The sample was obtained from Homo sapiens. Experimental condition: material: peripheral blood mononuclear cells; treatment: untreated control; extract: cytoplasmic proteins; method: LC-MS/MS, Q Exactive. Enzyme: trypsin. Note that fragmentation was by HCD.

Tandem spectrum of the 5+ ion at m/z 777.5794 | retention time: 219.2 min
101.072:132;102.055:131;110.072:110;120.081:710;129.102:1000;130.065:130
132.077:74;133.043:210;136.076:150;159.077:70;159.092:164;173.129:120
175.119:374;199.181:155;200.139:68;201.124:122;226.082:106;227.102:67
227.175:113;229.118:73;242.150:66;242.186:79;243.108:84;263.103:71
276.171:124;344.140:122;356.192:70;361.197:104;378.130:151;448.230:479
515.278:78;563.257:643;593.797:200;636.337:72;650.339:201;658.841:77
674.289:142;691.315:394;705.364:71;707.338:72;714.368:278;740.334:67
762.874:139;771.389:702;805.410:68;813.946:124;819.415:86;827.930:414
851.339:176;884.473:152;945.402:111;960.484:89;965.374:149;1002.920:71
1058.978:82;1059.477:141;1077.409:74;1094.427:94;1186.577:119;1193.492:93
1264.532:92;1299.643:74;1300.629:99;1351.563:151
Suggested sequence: IKDAFDRNPELQNLLLDDFFKSAVENC(+57.02)QDSWR (confidence 99%)
Mods: carbamidomethylation on C27
Formula: C171H259N47O55S
Calculated mass: 3882.8635 Da
Mass error: -0.8 ppm
Backbone bonds with an ion: 20 of 31
Species: Homo sapiens
Precursor neutral mass: 3882.861 Da
Order not fixed by the main ion series: I1-K2, D3-N8, P9-E10, L16-F20
Matched peaks: 120.08 immonium F, 771.39 b13²⁺, 563.26 y4, 448.23 y3, 827.93 b14²⁺, 691.32 y5, 175.12 y1, 714.37 b12²⁺, 133.04 immonium C(cam), 650.34 b11²⁺, 593.80 b10²⁺, 851.34 y6, 159.09 immonium W, 199.18 int. LL-CO, 884.47 b15²⁺, 1351.56 y11, 378.13 int. DDF, 965.37 y7, 674.29 y5-NH3, 1059.48 y17²⁺ isotope, 762.87 b13-NH3²⁺, 101.07 immonium Q, 102.06 immonium E, 276.17 int. FK, 201.12 int. LD-CO, 1186.58 b10, 227.18 int. LL, 361.20 y2, 1094.43 y8, 1193.49 y9, 1264.53 y10, 960.48 b8, 819.42 b14-NH3²⁺, 243.11 int. QN, 1058.98 y17²⁺, 242.19 b2, 1077.41 y8-NH3, 229.12 int. LD, 263.10 int. FD, 705.36 b12-H2O²⁺, 159.08 int. SA, 356.19 int. LQN, 740.33 y12²⁺, 227.10 int. PE, 242.15 int. LQ